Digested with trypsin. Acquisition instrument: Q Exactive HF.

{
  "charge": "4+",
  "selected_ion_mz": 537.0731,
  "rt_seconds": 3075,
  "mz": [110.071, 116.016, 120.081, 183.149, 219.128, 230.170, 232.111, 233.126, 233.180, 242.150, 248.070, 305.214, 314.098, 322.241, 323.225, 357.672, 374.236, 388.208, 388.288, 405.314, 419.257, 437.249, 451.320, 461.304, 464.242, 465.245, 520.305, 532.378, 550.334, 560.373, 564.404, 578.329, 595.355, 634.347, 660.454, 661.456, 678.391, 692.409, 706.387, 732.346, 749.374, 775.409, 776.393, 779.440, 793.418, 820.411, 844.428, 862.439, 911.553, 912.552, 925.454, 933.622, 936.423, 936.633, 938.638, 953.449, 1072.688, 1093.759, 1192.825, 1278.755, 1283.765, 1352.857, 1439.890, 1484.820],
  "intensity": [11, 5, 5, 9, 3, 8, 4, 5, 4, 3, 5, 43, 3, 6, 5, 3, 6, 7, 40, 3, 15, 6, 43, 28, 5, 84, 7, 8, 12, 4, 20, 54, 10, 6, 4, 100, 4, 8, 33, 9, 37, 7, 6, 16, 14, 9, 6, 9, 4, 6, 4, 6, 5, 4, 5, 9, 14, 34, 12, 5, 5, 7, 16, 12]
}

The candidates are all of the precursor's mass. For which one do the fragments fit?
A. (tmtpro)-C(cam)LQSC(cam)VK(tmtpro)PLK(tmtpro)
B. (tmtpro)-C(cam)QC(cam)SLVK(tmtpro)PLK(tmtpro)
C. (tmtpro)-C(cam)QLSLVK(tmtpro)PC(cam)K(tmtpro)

Candidate A, (tmtpro)-C(cam)LQSC(cam)VK(tmtpro)PLK(tmtpro).

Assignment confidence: 0.99
Assigned peaks:
661.46 → y3
465.25 → b1
578.33 → b2
451.32 → y1
305.21 → intact tag
1093.76 → y4
706.39 → b3
564.40 → y2
1439.89 → y7
779.44 → internal SC(cam)VK(tmtpro)
793.42 → b4
1192.83 → y5
550.33 → a2
1484.82 → b7
953.45 → b5
692.41 → internal C(cam)VK(tmtpro)
532.38 → internal VK(tmtpro)
1352.86 → y6
775.41 → b4-H2O
437.25 → a1
776.39 → b4-NH3
936.42 → b5-NH3
248.07 → internal SC(cam)
678.39 → a3
925.45 → a5
242.15 → internal LQ